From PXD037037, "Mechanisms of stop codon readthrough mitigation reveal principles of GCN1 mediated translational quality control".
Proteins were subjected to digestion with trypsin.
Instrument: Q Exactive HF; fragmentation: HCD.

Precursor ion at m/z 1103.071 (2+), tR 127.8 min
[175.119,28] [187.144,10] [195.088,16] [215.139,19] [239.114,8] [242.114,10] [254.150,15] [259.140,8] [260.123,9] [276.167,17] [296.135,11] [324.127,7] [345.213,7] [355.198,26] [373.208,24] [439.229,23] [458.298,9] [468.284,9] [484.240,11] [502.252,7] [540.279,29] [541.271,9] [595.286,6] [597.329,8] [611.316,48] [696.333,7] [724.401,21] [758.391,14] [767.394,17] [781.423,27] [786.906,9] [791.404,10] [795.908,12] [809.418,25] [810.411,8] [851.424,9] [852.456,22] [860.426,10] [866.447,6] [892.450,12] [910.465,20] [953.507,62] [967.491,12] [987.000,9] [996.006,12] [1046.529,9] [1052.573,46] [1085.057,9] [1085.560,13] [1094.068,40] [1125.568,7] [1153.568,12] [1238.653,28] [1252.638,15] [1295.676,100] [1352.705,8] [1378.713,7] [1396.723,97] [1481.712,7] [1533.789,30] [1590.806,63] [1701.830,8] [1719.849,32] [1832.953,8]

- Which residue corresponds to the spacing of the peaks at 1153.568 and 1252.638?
  The residue mass of valine (V) is 99.068, which matches the gap of 99.070.

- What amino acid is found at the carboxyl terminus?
  Arginine [R].

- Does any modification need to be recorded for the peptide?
  No reportable modification.

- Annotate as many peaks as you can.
  1295.68	y11
1396.72	y12
1590.81	y14
953.51	y8
611.32	y5
1052.57	y9
1094.07	p-H2O++
1719.85	y15
1533.79	y13
540.28	y4
175.12	y1
1238.65	y10
781.42	a8
355.20	b4-H2O
809.42	b8
373.21	b4
439.23	y3
852.46	y7
724.40	y6
910.47	b9
215.14	b2
767.39	y13++
276.17	y2
195.09	GH internal
254.15	b3-H2O
1252.64	b12
758.39	y13-H2O++
967.49	b10
892.45	b9-H2O
1153.57	b11
795.91	y14++
996.01	y18++
484.24	b10++
296.14	GHT internal
791.40	b8-H2O
187.14	a2
860.43	y15++
242.11	TGT-H2O internal
260.12	TGT internal
1046.53	y19++
786.91	y14-H2O++
987.00	y18-H2O++
468.28	b5-H2O
851.42	y15-H2O++
239.11	HT internal
597.33	b6-H2O
1701.83	y15-H2O
259.14	y2-NH3
1125.57	a11
1378.71	y12-H2O
345.21	a4

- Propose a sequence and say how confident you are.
  LTGTLEGHTGWVTQIATYTR
Assignment confidence: 99%

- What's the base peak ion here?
  mz=1295.676; ion=y11; description=the last 11 residues (GWVTQIATYTR), charge 1+

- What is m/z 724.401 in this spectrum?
  The signal at m/z 724.401 is annotated y6: the last 6 residues (IATYTR), charge 1+.